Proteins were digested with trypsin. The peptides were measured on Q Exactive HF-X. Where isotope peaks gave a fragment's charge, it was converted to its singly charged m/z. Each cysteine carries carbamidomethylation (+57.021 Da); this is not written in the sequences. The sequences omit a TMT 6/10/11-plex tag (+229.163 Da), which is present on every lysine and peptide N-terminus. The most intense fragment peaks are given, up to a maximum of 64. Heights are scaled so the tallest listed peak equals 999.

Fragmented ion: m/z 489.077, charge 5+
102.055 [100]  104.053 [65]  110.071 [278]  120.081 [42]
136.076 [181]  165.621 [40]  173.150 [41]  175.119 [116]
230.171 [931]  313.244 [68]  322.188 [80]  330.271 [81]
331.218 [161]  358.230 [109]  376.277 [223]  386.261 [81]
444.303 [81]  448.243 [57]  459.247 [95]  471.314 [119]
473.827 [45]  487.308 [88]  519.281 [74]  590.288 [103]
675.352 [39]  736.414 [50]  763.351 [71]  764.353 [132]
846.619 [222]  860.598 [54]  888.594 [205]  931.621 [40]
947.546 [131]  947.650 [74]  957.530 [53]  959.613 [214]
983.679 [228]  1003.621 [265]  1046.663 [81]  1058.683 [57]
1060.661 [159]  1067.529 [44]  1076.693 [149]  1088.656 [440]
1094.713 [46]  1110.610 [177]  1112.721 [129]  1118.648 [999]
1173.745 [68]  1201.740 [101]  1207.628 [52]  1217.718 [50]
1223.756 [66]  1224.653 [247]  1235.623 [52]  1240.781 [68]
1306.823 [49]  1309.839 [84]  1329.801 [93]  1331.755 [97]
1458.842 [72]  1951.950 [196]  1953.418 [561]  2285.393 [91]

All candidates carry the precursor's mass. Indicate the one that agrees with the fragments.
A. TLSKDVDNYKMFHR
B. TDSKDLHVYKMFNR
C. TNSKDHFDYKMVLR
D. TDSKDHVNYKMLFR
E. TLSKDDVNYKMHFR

E (TLSKDDVNYKMHFR). b and y ions matched in the spectrum: 12 for A, 3 for B, 2 for C, 3 for D and 14 for E.

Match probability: 0.99
Assignments: 175.119 y1 +R | 322.188 y2 +F | 459.247 y3 +H | 590.288 y4 +M | 947.546 y5 +K | 1110.610 y6 +Y | 1224.653 y7 +N | 331.218 b1 +T | 444.303 b2 +L | 888.594 b4 +SK | 1003.621 b5 +D | 1118.648 b6 +D | 1217.718 b7 +V | 1331.755 b8 +N | 1207.628 y7-NH3 | 860.598 a4 | 675.352 internal-SKDD | 104.053 Imm-M | 110.071 Imm-H | 120.081 Imm-F | 136.076 Imm-Y | 230.171 tag ion